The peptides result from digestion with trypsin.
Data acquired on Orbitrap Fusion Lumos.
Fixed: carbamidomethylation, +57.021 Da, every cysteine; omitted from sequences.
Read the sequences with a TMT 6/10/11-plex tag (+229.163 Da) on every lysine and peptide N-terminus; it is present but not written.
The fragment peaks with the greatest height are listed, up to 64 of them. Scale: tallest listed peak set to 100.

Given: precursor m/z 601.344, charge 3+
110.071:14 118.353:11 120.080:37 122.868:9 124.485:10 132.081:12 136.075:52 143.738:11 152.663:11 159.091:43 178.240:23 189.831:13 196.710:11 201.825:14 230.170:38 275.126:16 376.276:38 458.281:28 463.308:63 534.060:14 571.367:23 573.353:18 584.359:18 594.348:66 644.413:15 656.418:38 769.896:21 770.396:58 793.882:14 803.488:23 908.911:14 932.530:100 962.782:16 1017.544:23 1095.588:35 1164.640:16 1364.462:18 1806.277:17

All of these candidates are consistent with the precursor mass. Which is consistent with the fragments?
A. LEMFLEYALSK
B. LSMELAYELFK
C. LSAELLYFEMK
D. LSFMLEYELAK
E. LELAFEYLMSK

Which one? E, LELAFEYLMSK. b and y ions matched to peaks: 2 for A, 1 for B, 1 for C, 1 for D and 7 for E.

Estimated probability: 99%
What each peak is: 120.080 [imm F], 136.075 [imm Y], 230.170 [whole tag], 376.276 [y1], 463.308 [y2], 594.348 [y3], 656.418 [b4], 803.488 [b5], 932.530 [b6], 1095.588 [b7]